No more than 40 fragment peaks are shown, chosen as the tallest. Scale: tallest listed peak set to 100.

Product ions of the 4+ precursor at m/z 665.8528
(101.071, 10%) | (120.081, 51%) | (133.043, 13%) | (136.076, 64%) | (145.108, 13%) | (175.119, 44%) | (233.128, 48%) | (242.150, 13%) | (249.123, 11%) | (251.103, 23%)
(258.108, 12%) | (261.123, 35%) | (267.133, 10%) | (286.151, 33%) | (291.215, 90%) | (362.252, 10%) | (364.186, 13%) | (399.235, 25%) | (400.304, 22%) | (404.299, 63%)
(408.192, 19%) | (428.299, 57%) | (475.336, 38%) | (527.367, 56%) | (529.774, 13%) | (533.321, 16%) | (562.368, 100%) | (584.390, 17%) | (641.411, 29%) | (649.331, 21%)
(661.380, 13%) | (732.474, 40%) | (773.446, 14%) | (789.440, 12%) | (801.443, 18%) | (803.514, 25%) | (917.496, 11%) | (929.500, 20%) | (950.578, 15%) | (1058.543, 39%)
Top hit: [iTRAQ4plex]-IGIVGGC[Carbamidomethyl]QEYTGAPYFAGISALK[iTRAQ4plex]
Match confidence: almost certain, 99%
Close rivals: none found
Share of listed intensity explained: 80%; Backbone bonds with an ion: 14 of 22; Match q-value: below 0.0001; Order taken from the database: I1-I3, Y10-Y15, G18-I19
Annotation:
(101.071, 10%) immonium Q | (120.081, 51%) immonium F | (133.043, 13%) immonium C(cam) | (136.076, 64%) immonium Y | (145.108, 13%) tag ion | (175.119, 44%) ? | (233.128, 48%) internal PY-CO | (242.150, 13%) internal AGI | (249.123, 11%) ? | (251.103, 23%) ?
(258.108, 12%) internal QE | (261.123, 35%) internal PY | (267.133, 10%) ? | (286.151, 33%) ? | (291.215, 90%) y1 | (362.252, 10%) ? | (364.186, 13%) ? | (399.235, 25%) ? | (400.304, 22%) a3 | (404.299, 63%) y2
(408.192, 19%) internal PYF | (428.299, 57%) b3 | (475.336, 38%) y3 | (527.367, 56%) b4 | (529.774, 13%) ? | (533.321, 16%) ? | (562.368, 100%) y4 | (584.390, 17%) b5 | (641.411, 29%) b6 | (649.331, 21%) internal PYFAGI
(661.380, 13%) ? | (732.474, 40%) y6 | (773.446, 14%) a7 | (789.440, 12%) ? | (801.443, 18%) b7 | (803.514, 25%) y7 | (917.496, 11%) ? | (929.500, 20%) b8 | (950.578, 15%) y8 | (1058.543, 39%) b9

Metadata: organism=Mus musculus. Sample conditions: material: sperm; itraq mix: Cmtm4 knockout and wild type. Digestion: trypsin. Instrument: Q Exactive.